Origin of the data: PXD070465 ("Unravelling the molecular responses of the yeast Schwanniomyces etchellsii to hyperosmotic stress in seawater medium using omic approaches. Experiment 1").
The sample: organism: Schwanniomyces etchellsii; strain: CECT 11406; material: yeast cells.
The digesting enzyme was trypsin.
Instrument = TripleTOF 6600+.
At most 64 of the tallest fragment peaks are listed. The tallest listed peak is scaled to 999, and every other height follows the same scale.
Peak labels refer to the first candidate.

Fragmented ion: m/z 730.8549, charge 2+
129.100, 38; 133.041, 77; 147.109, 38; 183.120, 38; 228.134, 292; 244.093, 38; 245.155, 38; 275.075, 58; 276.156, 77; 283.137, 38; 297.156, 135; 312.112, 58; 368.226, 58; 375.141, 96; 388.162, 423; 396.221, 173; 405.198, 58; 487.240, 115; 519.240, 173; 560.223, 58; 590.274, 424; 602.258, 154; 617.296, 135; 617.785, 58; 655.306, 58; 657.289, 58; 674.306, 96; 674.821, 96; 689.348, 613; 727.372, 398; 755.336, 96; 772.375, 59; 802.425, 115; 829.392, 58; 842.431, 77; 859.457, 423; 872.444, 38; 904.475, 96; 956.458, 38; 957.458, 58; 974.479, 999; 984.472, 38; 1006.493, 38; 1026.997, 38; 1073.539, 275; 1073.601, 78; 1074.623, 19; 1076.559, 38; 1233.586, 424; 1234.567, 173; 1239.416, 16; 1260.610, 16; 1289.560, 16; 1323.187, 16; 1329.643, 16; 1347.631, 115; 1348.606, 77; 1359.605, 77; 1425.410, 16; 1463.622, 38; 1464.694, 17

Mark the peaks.
y2 = 276.16 | y3 = 405.20 | y4 = 519.24 | y5 = 590.27 | y6 = 689.35 | y7 = 802.43 | y8 = 859.46 | y9 = 974.48 | y10 = 1073.54 | y11 = 1233.59 | y11++ = 617.30 | y12 = 1347.63 | y12++ = 674.31 | b2 = 228.13 | b3 = 388.16 | b4 = 487.24 | b5 = 602.26 | b7 = 772.38 | y8-NH3 = 842.43 | y9-H2O = 956.46 | y9-NH3 = 957.46 | b7-NH3 = 755.34 | internal-NE = 244.09

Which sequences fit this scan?
INC[Carbamidomethyl]VDGIVANEEK - very strong, 99%

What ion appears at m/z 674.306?
Peak m/z 674.306 -> y12++: the last 12 residues (NCVDGIVANEEK), charge 2+.

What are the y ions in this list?
y2, y3, y4, y5, y6, y7, y8, y9, y10, y11 and y12.

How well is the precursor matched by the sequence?
The calculated m/z is 730.8561, so the error is -1.7 ppm.

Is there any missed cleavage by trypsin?
Zero.